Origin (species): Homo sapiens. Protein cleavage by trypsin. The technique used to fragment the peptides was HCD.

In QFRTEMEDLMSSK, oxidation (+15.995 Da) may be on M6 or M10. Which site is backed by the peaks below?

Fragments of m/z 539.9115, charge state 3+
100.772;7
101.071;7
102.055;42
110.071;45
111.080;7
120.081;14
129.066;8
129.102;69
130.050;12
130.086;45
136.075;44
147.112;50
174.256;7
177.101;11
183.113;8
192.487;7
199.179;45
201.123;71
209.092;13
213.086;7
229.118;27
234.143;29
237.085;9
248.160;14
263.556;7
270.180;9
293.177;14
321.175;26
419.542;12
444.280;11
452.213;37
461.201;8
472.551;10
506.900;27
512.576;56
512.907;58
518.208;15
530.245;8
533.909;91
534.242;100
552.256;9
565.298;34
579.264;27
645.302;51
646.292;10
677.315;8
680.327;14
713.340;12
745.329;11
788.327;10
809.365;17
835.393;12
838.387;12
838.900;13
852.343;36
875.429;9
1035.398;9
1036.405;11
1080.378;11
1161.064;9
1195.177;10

Position of the modification: M6. Written out: QFRTEM[Oxidation]EDLMSSK. For y4 at 452.213, y5 at 565.298 and b6 at 809.365, M6 gives a match and placement on M10 gives none.

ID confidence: secure
Marked peaks: 147.112 is y1, 234.143 is y2, 321.175 is y3, 452.213 is y4, 565.298 is y5, 680.327 is y6, 745.329 is y12^2+, 809.365 is b6, 129.102 is y1-H2O, 130.086 is y1-NH3, 645.302 is b5-NH3, 1035.398 is b8-H2O, 1036.405 is b8-NH3, 518.208 is b8-H2O^2+, 101.071 is a1, 533.909 is prec-H2O^3+, 534.242 is prec-NH3^3+, 102.055 is imm E, 120.081 is imm F